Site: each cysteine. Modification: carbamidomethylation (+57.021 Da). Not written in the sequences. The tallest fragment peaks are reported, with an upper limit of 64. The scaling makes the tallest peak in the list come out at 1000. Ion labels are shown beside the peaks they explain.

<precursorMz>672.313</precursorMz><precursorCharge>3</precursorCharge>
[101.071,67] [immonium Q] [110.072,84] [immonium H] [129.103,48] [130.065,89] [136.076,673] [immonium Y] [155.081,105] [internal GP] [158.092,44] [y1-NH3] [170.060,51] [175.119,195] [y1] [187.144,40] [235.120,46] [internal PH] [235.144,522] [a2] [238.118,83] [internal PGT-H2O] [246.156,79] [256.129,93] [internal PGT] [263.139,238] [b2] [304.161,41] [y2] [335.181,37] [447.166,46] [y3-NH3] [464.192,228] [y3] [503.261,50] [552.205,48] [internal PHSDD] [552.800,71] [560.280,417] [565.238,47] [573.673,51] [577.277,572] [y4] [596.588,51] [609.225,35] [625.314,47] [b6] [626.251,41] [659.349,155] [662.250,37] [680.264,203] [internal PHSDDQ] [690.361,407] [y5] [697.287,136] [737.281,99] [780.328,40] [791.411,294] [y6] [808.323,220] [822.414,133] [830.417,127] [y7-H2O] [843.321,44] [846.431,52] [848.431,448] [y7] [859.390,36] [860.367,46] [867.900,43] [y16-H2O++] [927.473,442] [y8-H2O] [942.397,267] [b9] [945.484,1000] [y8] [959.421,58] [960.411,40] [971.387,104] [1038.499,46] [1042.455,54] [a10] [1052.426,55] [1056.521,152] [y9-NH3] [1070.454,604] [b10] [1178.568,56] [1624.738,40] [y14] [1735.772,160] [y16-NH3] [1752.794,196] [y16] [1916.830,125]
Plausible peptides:
#1 VYAGPHSDDQPGTLLCER: 0.99
Bonds covered: 12 of 17
Taxon: Trypanosoma brucei
Order not fixed by the main ion series: V1-Y2, A3-G4, P5-H6, S7-D9

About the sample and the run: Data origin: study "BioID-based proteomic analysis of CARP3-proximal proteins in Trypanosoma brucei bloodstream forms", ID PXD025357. The biological material was derived from Trypanosoma brucei. Experimental condition: material: cells; time: bloodstream form. Proteins were cut into peptides with trypsin. Mass spectrometer: Q Exactive. Note that fragments of known charge are reported as if singly charged.